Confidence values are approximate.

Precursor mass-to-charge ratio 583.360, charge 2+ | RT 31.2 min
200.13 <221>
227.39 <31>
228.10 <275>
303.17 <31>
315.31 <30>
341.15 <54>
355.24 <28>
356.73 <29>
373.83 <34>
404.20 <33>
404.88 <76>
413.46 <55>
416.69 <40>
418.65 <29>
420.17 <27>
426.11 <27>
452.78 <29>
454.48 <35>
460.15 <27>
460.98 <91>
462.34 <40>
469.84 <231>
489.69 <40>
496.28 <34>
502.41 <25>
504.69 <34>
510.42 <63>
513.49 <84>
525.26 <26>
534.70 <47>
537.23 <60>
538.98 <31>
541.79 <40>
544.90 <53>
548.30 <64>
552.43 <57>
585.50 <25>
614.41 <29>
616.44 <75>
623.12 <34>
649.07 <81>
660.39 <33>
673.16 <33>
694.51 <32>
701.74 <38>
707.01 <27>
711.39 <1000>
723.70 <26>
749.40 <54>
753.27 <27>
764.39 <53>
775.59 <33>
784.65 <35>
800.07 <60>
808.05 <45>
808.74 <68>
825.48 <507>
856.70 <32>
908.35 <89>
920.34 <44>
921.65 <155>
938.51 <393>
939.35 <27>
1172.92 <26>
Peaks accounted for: 200.13: a2, 228.10: b2, 303.17: y2, 341.15: b3, 460.98: y8-H2O^2, 469.84: y8^2, 513.49: y4, 614.41: y5, 711.39: y6, 825.48: y7, 921.65: y8-NH3, 938.51: y8, 939.35: y8+i
Sequences that fit:
  (cam)-AVLNPTPIKR (prob. 60%)
  another sequence or form (prob. 40%)
Precursor neutral mass: 1164.705 Da

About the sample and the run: Source species: Mus musculus. Sample conditions: material: heart ventricle lysate. Protease used: trypsin. Instrument = LTQ Orbitrap Discovery; fragmentation = CID. Fragment tolerance: 0.5 m/z.